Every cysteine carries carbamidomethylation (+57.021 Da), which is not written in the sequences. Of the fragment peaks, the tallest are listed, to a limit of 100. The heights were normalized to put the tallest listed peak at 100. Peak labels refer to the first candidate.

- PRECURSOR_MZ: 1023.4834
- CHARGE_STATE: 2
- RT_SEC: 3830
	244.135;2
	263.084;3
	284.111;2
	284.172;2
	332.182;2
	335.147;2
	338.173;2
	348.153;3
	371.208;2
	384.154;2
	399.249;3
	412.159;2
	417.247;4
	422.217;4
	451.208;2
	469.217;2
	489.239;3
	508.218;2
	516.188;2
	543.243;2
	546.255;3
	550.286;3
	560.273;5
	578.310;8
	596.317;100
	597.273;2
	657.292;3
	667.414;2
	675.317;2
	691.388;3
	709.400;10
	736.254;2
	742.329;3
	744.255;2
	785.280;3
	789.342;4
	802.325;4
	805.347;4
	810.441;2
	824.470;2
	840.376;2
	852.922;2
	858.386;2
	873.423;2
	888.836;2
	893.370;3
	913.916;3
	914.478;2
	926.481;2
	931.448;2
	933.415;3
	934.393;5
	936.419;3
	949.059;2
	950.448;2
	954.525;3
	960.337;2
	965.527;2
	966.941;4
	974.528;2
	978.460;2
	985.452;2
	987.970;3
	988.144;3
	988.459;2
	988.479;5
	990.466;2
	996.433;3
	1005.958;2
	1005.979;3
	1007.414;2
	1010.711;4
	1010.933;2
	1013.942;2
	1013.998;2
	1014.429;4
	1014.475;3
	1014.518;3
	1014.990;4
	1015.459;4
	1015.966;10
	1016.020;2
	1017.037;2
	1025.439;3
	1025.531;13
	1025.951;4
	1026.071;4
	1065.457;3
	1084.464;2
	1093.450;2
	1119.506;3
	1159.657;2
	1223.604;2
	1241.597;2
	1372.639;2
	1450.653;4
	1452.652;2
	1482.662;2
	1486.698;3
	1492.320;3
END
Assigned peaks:
284.172 → y2 +HK
371.208 → y3 +S
596.317 → y5 +PQ
709.400 → y6 +I
1372.639 → y11
1486.698 → y12 +N
987.970 → y16²⁺
560.273 → b5
805.347 → b7 +NM
933.415 → b8 +Q
1093.450 → b9 +C
1450.653 → b12 +MLI
578.310 → y5-H2O
691.388 → y6-H2O
1223.604 → y10-H2O
657.292 → b6-NH3
1065.457 → a9
1014.475 → p-H2O²⁺
489.239 → internal PYLD
988.479 → y16²⁺ 13C
Suggested sequence: APYLDNMQCMLIPQSHK (prob. 0.99)
Modified residues: only the fixed ones
Molecular formula: C88H140N24O26S3
Precursor mass error: -0.5 ppm
Intensity explained: 43%
Cleavages seen: 10 of 16
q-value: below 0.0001
Measured neutral mass: 2044.952 Da
Order not shown by the fragments: P2-D5, M10-L11, P13-Q14, H16-K17

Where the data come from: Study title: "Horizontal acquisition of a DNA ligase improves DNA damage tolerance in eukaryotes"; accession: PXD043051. This one is from Adineta vaga. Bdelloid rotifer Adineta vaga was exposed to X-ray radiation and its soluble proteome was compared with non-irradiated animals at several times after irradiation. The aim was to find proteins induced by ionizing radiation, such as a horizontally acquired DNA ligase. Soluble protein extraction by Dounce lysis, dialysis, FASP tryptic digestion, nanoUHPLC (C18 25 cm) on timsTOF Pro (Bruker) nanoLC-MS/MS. Sample conditions: material: whole animal soluble protein extract. Digestion enzyme: trypsin. Measurements were performed with timsTOF Pro as the instrument.